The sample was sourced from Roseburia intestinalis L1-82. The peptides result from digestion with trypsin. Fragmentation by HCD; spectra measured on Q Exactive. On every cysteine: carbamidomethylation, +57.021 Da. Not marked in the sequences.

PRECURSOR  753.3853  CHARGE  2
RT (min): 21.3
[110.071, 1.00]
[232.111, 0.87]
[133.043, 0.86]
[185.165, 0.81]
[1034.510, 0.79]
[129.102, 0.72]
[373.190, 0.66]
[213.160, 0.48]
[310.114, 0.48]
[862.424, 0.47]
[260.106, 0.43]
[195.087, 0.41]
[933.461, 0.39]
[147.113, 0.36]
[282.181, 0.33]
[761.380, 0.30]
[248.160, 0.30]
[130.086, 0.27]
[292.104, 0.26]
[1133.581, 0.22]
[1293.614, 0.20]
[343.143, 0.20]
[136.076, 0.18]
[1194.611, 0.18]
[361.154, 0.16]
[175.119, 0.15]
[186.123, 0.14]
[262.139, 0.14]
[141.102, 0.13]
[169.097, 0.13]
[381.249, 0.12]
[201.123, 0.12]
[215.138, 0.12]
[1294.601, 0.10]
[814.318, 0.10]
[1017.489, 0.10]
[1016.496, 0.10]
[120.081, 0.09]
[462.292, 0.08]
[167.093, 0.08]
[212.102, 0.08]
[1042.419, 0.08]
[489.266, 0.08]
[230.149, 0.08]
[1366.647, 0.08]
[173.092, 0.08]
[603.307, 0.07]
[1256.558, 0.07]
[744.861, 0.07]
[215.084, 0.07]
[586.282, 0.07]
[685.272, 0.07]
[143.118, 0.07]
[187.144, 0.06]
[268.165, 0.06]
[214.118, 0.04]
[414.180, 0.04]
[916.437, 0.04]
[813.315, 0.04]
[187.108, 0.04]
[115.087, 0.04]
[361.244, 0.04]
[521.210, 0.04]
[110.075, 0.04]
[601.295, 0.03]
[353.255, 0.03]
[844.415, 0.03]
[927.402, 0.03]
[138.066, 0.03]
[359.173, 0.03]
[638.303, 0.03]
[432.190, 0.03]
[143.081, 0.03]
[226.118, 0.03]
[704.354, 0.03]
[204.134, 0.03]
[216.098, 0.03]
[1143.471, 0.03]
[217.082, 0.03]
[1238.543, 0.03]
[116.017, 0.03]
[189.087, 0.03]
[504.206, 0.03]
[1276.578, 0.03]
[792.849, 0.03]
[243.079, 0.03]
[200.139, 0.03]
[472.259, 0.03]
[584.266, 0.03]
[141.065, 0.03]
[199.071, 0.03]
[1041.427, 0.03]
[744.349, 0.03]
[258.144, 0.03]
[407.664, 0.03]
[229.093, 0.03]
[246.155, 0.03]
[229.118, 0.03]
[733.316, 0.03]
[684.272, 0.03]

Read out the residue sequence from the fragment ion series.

Since the precursor at m/z 753.3853 has charge 2+, its neutral mass is 1504.756 Da.

The y-ion series, read from the C-terminus, with a start of 19.018 (water plus a proton):
y1 147.113: +128.095 = K
y2 262.139: +115.026 = D
y4 489.266: +227.127 = maybe A + R, or L/I + N, or Q + V; order not shown
y5 603.307: +114.041 = N
y6 704.354: +101.047 = T
y7 761.380: +57.026 = G
y8 862.424: +101.044 = T
y9 933.461: +71.037 = A
y10 1034.510: +101.049 = T
y11 1133.581: +99.071 = V
y12 1293.614: +160.033 = C(+57.02)
Beyond the last y ion, up to the whole peptide (MH+): 212.15 = maybe L/I + V; order not shown

b ions in order from the N-terminus, measured from a proton (1.007):
b2 213.160: +212.153 = maybe L/I + V; order not shown
b3 373.190: +160.030 = C(+57.02)
b4 472.259: +99.069 = V

From these steps alone: <gap 212.153>CVTATGTN<gap 227.127>DK.

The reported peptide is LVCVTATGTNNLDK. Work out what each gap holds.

LV accounts for the 212.153 gap (calc. 212.152).
NL accounts for the 227.127 gap (calc. 227.127).
Calculated mass 1504.756 Da; observed 1504.756 Da.

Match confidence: 0.99
Marked peaks: 129.10 is y1-H2O+, 130.09 is y1-NH3+, 133.04 is imm. C(cam), 147.11 is y1+, 185.17 is a2+, 213.16 is b2+, 262.14 is y2+, 343.14 is CVT-H2O internal, 359.17 is VCV internal, 361.15 is CVT internal, 373.19 is b3+, 432.19 is CVTA internal, 472.26 is b4+, 489.27 is y4+, 586.28 is y5-NH3+, 603.31 is y5+, 638.30 is y12-H2O++, 704.35 is y6+, 744.35 is y7-NH3+, 761.38 is y7+, 844.42 is y8-H2O+, 862.42 is y8+, 916.44 is y9-NH3+, 933.46 is y9+, 1016.50 is y10-H2O+, 1034.51 is y10+, 1133.58 is y11+, 1276.58 is y12-NH3+, 1293.61 is y12+